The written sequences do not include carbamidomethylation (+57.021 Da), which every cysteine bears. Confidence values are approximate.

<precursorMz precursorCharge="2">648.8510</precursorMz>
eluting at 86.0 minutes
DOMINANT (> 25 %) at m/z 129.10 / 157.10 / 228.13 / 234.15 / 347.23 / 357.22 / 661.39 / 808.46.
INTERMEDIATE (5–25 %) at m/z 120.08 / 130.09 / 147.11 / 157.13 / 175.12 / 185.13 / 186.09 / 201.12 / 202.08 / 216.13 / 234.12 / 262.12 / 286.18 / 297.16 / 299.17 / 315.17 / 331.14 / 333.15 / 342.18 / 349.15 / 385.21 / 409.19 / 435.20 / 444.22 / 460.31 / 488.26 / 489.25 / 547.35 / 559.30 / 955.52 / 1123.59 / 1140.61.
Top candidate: (+43.01)-LANFFNSLLSK
Conf.: confident, 99%
Calculated monoisotopic mass: 1295.6874 Da
Mass error: +0.0 ppm
From protein: Cytoplasmic dynein 1 light intermediate chain 1 (DYNC1LI1, Q9Y6G9)
Annotated peaks: 129.10 a1 | 157.10 b1 | 234.15 y2 | 808.46 y7 | 228.13 b2 | 347.23 y3 | 661.39 y6 | 234.12 NF-CO internal | 120.08 immonium F | 262.12 NF internal | 342.18 b3 | 955.52 y8 | 547.35 y5 | 315.17 NSL internal | 460.31 y4 | 409.19 NFF internal | 186.09 AN internal | 147.11 y1 | 349.15 FNS internal | 201.12 SL internal | 130.09 y1-NH3 | 216.13 y2-H2O | 1123.59 y10-NH3 | 331.14 FNS-H2O internal | 1140.61 y10 | 297.16 NSL-H2O internal | 333.15 ANF internal | 489.25 b4 | 202.08 NS internal

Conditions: Sample origin: Homo sapiens. Conditions of this sample: clinical group: histologically normal; time: adult; material: monocytes; extract: basic reversed-phase peptide fractionation; method: basic reversed-phase fractionation, LTQ Orbitrap Elite; fraction: 07. Frag. method: HCD.